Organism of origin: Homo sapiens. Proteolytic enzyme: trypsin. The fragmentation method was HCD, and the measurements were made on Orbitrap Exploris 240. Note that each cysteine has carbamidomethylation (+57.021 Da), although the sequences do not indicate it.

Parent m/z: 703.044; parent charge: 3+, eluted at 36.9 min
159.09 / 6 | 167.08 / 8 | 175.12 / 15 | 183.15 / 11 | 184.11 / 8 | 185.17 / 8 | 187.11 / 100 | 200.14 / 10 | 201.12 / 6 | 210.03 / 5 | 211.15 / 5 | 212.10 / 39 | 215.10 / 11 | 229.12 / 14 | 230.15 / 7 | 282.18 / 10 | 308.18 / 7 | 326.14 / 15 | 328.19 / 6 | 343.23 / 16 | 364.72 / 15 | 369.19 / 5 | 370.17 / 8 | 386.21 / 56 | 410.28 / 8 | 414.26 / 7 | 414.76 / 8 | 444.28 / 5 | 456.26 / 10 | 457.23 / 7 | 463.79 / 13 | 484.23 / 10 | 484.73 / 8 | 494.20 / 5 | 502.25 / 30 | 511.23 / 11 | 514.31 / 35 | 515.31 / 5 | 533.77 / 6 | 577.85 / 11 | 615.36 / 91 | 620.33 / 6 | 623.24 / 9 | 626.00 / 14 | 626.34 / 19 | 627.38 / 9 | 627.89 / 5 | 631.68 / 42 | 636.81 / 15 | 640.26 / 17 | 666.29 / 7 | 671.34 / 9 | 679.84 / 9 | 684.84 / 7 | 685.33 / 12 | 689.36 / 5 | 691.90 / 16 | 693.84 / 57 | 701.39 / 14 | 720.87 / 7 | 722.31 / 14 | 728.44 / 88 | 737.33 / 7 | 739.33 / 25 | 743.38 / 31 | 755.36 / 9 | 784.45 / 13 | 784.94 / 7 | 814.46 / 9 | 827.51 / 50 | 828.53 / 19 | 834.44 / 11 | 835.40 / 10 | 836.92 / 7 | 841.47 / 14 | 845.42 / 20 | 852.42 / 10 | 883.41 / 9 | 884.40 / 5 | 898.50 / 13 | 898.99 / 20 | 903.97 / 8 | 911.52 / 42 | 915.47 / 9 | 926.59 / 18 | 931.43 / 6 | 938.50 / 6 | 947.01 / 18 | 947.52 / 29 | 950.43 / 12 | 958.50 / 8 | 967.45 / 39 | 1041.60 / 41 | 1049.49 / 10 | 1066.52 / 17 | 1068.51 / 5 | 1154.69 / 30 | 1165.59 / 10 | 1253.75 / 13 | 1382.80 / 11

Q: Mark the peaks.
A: 187.11 a2 | 615.36 y5 | 728.44 y6 | 386.21 y3 | 827.51 y7 | 631.68 y17+++ | 1041.60 y9 | 212.10 int. PN | 514.31 y4 | 1154.69 y10 | 947.52 y17++ iso1 | 947.01 y17++ | 926.59 y8 | 1066.52 b10 | 343.23 int. ITK | 691.90 y12++ | 175.12 y1 | 364.72 y6++ | 326.14 int. PNN | 841.47 y15++ | 229.12 int. EV | 898.50 y16++ | 784.45 y14++ | 1253.75 y11 | 463.79 y8++ | 511.23 int. PNNGQ | 215.10 b2 | 577.85 y10++ | 1382.80 y12 | 1049.49 b10-NH3 | 627.38 y11++ | 414.76 y7++ iso1 | 958.50 b18-NH3++ | 184.11 int. PN-CO | 308.18 y5++ | 414.26 y7++ | 457.23 int. EVLD | 230.15 int. TK | 328.19 int. VLD | 938.50 y17-NH3++ | 201.12 int. EV-CO | 369.19 y3-NH3

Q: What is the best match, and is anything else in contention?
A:
  DVPNNGQEVLDVVITKPNR (99%)